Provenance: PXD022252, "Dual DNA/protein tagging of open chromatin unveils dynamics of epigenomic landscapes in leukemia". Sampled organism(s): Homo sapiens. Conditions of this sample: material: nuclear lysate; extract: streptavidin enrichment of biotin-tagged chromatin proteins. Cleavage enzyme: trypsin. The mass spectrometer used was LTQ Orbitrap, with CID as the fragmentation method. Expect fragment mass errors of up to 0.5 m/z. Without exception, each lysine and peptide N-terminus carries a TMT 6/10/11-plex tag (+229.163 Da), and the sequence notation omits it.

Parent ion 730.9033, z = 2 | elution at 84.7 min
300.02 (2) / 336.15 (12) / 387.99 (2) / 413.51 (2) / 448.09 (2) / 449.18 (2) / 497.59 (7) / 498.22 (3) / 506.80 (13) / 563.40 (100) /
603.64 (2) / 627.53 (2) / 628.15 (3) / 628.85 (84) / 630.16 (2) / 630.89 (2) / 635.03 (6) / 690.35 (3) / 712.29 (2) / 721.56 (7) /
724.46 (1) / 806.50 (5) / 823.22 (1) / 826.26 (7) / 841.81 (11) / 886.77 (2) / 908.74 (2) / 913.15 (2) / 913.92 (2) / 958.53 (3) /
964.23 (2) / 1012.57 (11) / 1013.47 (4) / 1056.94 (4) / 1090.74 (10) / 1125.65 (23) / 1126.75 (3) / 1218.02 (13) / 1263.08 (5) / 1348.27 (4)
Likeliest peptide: ASDPLLSVLMW (very likely)
Modified residues: only the fixed ones
Molecular formula: C65[13C]4H110N13[15N]O18S
Intensity explained: 15%
Source protein: Phosphatidylinositol 5-phosphate 4-kinase type-2 alpha (PIP4K2A, P48426)
Position in protein: 33-43
Organism: Homo sapiens
Measured neutral mass: 1459.792 Da
Specificity: one end was not made by the enzyme
Stretches of unproven order: A1-D3, P4-V8, M10-W11
Identified fragments:
300.02 (2) <unassigned> / 336.15 (12) <y2> / 387.99 (2) <unassigned> / 413.51 (2) <unassigned> / 448.09 (2) <unassigned> / 449.18 (2) <y3> / 497.59 (7) <unassigned> / 498.22 (3) <unassigned> / 506.80 (13) <unassigned> / 563.40 (100) <unassigned> /
603.64 (2) <unassigned> / 627.53 (2) <unassigned> / 628.15 (3) <unassigned> / 628.85 (84) <unassigned> / 630.16 (2) <unassigned> / 630.89 (2) <unassigned> / 635.03 (6) <unassigned> / 690.35 (3) <unassigned> / 712.29 (2) <unassigned> / 721.56 (7) <unassigned> /
724.46 (1) <unassigned> / 806.50 (5) <unassigned> / 823.22 (1) <unassigned> / 826.26 (7) <unassigned> / 841.81 (11) <unassigned> / 886.77 (2) <unassigned> / 908.74 (2) <unassigned> / 913.15 (2) <unassigned> / 913.92 (2) <unassigned> / 958.53 (3) <y8> /
964.23 (2) <unassigned> / 1012.57 (11) <b8> / 1013.47 (4) <b8+i> / 1056.94 (4) <unassigned> / 1090.74 (10) <unassigned> / 1125.65 (23) <b9> / 1126.75 (3) <b9+i> / 1218.02 (13) <unassigned> / 1263.08 (5) <unassigned> / 1348.27 (4) <unassigned>